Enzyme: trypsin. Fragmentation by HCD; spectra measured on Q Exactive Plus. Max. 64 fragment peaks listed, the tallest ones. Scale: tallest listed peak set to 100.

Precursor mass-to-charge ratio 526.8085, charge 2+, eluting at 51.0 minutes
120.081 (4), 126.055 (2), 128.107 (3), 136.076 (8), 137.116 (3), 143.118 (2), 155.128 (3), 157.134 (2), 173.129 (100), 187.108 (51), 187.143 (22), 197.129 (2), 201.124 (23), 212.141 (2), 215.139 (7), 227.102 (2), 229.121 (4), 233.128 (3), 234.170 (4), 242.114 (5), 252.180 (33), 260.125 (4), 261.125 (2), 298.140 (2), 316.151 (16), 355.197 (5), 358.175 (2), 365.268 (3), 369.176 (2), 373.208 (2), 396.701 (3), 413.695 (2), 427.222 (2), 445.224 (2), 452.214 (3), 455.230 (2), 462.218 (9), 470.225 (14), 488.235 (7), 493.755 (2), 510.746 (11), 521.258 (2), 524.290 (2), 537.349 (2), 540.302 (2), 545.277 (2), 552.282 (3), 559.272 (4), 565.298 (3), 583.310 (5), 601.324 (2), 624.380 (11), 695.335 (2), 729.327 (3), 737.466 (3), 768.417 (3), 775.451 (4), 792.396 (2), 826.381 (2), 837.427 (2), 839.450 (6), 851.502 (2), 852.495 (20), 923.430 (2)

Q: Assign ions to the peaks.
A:
- y1, 155.128
- y2, 252.180
- y3, 365.268
- y5, 537.349
- y6, 624.380
- y7, 737.466
- y8, 852.495
- b2, 201.124
- b3, 316.151
- y1-H2O, 137.116
- y2-H2O, 234.170
- b3-H2O, 298.140
- a2, 173.129
- int(TI-CO), 187.143
- int(TI-H2O), 197.129
- int(TI), 215.139
- int(SAT-H2O), 242.114
- int(SAT), 260.125
- int(ISAT), 373.208

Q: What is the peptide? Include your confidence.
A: SIDISATIPK[Label:13C(6)15N(2)]
Assignment confidence: 99%
Close rivals: n/a